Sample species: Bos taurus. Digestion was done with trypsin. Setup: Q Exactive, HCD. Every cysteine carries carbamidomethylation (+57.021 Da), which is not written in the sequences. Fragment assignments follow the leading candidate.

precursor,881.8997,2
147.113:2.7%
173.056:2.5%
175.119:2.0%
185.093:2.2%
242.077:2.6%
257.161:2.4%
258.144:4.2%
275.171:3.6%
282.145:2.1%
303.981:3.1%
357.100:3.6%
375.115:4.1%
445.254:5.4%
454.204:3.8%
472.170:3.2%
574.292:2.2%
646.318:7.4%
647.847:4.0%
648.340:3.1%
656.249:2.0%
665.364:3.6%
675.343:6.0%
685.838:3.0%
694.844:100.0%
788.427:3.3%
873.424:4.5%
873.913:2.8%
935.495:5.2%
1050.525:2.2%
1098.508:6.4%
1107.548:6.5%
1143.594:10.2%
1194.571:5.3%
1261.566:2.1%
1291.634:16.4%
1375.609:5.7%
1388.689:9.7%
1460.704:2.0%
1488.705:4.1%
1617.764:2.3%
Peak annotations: 694.844 is y_14++, 1291.634 is y_13, 1388.689 is y_14, 646.318 is y_13++, 1107.548 is y_11, 675.343 is y_7, 445.254 is y_5, 1194.571 is y_12, 935.495 is y_9, 375.115 is b_4, 357.100 is b_4-H2O, 788.427 is y_8, 472.170 is b_5, 685.838 is y_14-H2O++, 242.077 is b_3-H2O, 173.056 is b_2, 257.161 is y_2-NH3, 1050.525 is y_10, 574.292 is y_6, 185.093 is int PS, 282.145 is int PPS, 656.249 is b_7, 175.119 is y_1
Best hit: DGSDPPSGDFLTEGGGVR 99%
Modifications: none | Formula: C73H111N21O30 | Share of listed intensity explained: 74% | Cleavages seen: 12 of 17 | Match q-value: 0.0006 | From protein: Fibrinogen alpha chain (FGA, P02672) | Protein positions: 21-38 | Order not shown by the fragments: D1-G2, S3-D4, G14-V17